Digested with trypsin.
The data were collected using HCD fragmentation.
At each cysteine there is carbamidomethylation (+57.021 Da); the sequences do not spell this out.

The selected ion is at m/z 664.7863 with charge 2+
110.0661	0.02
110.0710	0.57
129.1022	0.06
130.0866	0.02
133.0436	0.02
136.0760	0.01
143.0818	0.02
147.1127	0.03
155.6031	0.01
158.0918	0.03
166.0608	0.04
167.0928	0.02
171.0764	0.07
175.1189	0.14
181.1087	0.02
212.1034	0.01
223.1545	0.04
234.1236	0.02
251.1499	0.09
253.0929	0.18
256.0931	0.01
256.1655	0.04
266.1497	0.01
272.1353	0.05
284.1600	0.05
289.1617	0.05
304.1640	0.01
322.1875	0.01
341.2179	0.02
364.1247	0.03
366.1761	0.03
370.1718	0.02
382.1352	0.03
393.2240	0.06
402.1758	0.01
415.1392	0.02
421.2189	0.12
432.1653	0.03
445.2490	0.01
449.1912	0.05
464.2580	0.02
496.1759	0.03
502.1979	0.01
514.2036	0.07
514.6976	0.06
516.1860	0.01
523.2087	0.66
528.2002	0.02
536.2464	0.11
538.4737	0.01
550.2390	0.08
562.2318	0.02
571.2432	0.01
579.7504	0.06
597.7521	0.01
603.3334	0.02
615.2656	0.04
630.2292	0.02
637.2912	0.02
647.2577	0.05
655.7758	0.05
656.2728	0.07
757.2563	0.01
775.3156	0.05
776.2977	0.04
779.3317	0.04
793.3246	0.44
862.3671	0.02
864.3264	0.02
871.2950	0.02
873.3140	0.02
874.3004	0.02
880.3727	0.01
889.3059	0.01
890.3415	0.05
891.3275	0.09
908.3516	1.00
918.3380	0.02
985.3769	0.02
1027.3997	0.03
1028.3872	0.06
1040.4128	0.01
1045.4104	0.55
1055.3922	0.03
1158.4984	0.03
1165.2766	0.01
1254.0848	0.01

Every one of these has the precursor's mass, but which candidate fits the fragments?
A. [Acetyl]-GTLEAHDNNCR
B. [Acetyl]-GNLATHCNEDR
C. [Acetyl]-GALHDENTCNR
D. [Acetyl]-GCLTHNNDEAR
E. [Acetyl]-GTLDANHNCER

Answer: C

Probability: 99%
Interpreted peaks:
y7+: 908.3516
y8++: 523.2087
Imm-H: 110.0710
y8+: 1045.4104
y6+: 793.3246
internal-HD: 253.0929
y1+: 175.1189
b4+: 421.2189
b5+: 536.2464
internal-LH: 251.1499
y7-NH3+: 891.3275
y4+: 550.2390
y8-H2O++: 514.2036
b2+: 171.0764
precursor-NH3++: 656.2728
y8-NH3+: 1028.3872
a4+: 393.2240
y9++: 579.7504
y8-NH3++: 514.6976
y5-NH3+: 647.2577
y6-H2O+: 775.3156
b3+: 284.1600
y3+: 449.1912
precursor-H2O++: 655.7758
y2-NH3+: 272.1353
y7-H2O+: 890.3415
y2+: 289.1617
y6-NH3+: 776.2977
a3+: 256.1655
internal-LH-CO: 223.1545
b7+: 779.3317
y10++: 615.2656
y9+: 1158.4984
y1-NH3+: 158.0918
y8-H2O+: 1027.3997
y3-NH3+: 432.1653
internal-LHD: 366.1761
internal-HDEN: 496.1759
internal-HDE: 382.1352
internal-HDE-H2O: 364.1247
b8-H2O+: 862.3671
a2+: 143.0818
Imm-C(cam): 133.0436
y9-NH3++: 571.2432
b8+: 880.3727
b3-H2O+: 266.1497
b9+: 1040.4128
internal-ALH: 322.1875